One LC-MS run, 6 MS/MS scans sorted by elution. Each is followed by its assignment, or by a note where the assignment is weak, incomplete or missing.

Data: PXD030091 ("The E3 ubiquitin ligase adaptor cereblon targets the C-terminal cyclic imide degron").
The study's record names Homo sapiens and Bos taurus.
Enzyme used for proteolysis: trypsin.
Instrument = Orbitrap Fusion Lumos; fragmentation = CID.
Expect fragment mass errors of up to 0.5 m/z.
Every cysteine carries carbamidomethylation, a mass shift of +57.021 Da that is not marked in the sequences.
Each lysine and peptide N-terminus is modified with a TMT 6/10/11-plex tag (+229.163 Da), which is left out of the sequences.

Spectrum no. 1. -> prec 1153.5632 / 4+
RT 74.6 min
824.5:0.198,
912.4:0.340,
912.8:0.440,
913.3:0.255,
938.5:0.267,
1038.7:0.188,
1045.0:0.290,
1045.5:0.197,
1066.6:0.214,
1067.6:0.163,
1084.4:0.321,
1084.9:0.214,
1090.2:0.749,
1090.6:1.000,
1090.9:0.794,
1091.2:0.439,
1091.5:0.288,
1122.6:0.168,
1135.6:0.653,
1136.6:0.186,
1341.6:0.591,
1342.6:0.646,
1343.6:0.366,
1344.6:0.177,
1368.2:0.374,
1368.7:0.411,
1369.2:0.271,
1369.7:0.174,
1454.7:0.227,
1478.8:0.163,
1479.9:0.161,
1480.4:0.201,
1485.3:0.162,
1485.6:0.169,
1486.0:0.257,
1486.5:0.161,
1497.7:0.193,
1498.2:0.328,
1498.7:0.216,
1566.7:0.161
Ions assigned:
y20(2+): 1368.2
y20(3+): 912.4
y23(2+): 1497.7
y25(3+): 1090.2
b5: 824.5
b7: 1066.6
b9: 1341.6
b10: 1478.8
b21-H2O(2+): 1566.7
b7 isotope: 1067.6
b10 isotope: 1479.9
Top hit: GFQYVLECDHHSGDYKHFREWGSHAQTFQVQSIR as its M+3 isotope (prob. 20%); alternatively GFQYVLECDHHSGDYKHFREWGSHAQTFQVQ[+0.9840]SIR as its M+2 isotope (prob. 15%); alternatively GFQYVLECDHHSGDYKHFREWGSHAQTFQ[+0.9840]VQSIR as its M+2 isotope (prob. 10%); alternatively GFQYVLECDHHSGDYKHFREWGSHAQ[+0.9840]TFQVQSIR as its M+2 isotope (prob. 10%); alternatively none of these (prob. 45%)
Deamidation and a 13C precursor both add about 1 Da.

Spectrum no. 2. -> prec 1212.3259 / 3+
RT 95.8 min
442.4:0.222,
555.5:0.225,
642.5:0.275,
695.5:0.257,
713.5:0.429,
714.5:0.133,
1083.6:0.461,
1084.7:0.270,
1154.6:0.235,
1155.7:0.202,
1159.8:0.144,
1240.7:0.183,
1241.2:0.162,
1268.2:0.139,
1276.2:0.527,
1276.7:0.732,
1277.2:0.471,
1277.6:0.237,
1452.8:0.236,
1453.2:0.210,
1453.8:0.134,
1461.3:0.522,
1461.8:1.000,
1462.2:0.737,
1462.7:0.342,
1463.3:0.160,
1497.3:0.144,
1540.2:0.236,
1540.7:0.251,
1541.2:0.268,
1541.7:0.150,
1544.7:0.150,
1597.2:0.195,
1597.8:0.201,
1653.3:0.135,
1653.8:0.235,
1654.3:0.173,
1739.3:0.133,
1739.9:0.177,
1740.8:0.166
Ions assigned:
y17(2+): 1240.7
y18(2+): 1276.2
y22(2+): 1461.3
y24(2+): 1540.7
y25(2+): 1597.2
y26(2+): 1653.8
b2: 442.4
b3: 555.5
b4: 642.5
b5: 713.5
b9: 1083.6
b10: 1154.6
b5-H2O: 695.5
b5 isotope: 714.5
b9 isotope: 1084.7
b10 isotope: 1155.7
Top hit: VIISAPSADAPMFVMGVNHEKYNNTLK as its M+1 isotope (prob. 30%); alternatively VIISAPSADAPMFVMGVN[+0.9840]HEKYNNTLK (prob. 20%); alternatively VIISAPSADAPMFVMGVNHEKYNN[+0.9840]TLK (prob. 15%); alternatively VIISAPSADAPMFVMGVNHEKYN[+0.9840]NTLK (prob. 10%); alternatively none of these (prob. 25%)

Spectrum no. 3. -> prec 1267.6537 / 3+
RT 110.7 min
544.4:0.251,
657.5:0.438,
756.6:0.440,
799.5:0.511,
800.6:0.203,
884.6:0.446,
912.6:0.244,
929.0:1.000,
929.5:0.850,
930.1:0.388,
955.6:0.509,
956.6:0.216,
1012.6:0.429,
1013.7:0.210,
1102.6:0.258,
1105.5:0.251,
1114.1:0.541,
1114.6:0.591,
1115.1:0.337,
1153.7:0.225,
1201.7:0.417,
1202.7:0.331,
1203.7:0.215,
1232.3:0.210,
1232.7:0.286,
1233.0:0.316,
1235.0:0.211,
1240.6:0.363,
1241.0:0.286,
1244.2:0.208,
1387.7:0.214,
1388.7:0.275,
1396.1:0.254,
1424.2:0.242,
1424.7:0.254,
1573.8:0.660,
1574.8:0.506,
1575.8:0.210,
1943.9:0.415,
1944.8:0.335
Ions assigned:
y5: 799.5
y6: 912.6
y8: 1153.7
y14(2+): 929.0
y18(2+): 1114.1
b8: 1102.6
b9: 1201.7
b10: 1387.7
b12: 1573.8
b16: 1943.9
y18-NH3(2+) or y18-H2O(2+): 1105.5
y5 isotope: 800.6
b9 isotope: 1202.7
b12 isotope: 1574.8
b16 isotope: 1944.8
Top hit: VNYQTGPIVWGEPGTN[+0.9840]GQHAFYQLIHQGTK as its M+1 isotope (prob. 90%)
Residues whose order the peaks leave open: V1-I8, G11-E12, P13-N16, G17-Y22, Q23-L24, H26-K30

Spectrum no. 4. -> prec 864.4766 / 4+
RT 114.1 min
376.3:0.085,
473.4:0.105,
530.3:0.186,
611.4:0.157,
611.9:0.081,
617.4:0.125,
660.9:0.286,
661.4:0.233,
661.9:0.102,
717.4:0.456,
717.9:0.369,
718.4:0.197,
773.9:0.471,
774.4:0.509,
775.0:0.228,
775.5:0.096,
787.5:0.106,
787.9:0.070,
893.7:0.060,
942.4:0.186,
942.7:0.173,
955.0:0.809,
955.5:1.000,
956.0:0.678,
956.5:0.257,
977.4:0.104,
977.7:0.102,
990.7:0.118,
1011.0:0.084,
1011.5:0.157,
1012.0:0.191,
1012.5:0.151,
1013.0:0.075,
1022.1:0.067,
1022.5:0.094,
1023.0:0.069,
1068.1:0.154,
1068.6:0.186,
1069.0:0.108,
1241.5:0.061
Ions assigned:
y1: 376.3
y17(2+): 955.5
y18(2+): 1012.0
y19(2+): 1068.6
b10(2+): 611.4
b11(2+): 660.9
b12(2+): 717.4
b13(2+): 774.4
y2-NH3: 473.4
y3-NH3: 530.3
Top hit: HIADLAGNAEVILPVPAFNVIN[+0.9840]GGSHAGNK (prob. 50%); alternatively HIADLAGNAEVILPVPAFN[+0.9840]VINGGSHAGNK (prob. 5%); alternatively none of these (prob. 45%)
Too few site-determining ions to place the modification firmly.

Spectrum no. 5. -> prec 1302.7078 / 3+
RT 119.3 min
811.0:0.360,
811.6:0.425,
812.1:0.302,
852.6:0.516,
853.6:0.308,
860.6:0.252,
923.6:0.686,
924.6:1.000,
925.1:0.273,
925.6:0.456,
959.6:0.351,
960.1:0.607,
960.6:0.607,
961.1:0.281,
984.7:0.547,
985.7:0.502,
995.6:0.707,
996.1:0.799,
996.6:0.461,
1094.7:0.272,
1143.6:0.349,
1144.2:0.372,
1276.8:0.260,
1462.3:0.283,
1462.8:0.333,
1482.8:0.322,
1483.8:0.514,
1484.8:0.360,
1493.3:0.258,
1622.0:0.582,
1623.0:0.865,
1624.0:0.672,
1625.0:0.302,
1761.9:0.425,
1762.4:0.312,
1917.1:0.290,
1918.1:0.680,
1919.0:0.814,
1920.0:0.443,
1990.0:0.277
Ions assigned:
y7: 984.7
y13: 1622.0
y13(2+): 811.6
y21(2+): 1143.6
b6: 852.6
b7: 923.6
b12: 1482.8
b17: 1918.1
b17(2+): 959.6
b6 isotope: 853.6
b17 isotope: 1919.0
Top hit: MGYAAEAPYDAIHVGAAAPVVPQALIDQLKPGGR as its M+1 isotope (prob. 45%); alternatively none of these (prob. 55%)

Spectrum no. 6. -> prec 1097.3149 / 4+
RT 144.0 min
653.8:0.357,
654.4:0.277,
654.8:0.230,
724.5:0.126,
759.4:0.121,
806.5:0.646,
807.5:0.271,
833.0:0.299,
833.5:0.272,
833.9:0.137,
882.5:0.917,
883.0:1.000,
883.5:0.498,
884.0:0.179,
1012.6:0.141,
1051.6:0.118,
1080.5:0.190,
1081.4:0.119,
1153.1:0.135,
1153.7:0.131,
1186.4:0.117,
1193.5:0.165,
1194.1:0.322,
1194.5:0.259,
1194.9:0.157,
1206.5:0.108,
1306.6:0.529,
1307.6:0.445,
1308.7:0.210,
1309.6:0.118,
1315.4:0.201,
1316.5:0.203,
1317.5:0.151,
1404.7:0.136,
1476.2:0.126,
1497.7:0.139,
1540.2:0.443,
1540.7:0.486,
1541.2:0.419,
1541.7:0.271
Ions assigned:
y4: 806.5
y6: 1051.6
y9: 1306.6
y9(2+): 653.8
y19(2+): 1206.5
b10(2+): 759.4
b11(2+): 833.0
b12(2+): 882.5
b17(2+): 1153.1
b23(2+): 1476.2
b24(2+): 1540.7
y4 isotope: 807.5
y9 isotope: 1307.6
Top hit: KIGYNPDTVAFVPISGWN[+0.9840]GDDMLEPSANMPWFK as its M+1 isotope (prob. 60%); alternatively KIGYNPDTVAFVPISGWNGDDMLEPSANMPWFK as its M+2 isotope (prob. 15%); alternatively KIGYN[+0.9840]PDTVAFVPISGWNGDDMLEPSANMPWFK as its M+1 isotope (prob. 10%)
Deamidation and a 13C precursor both add about 1 Da.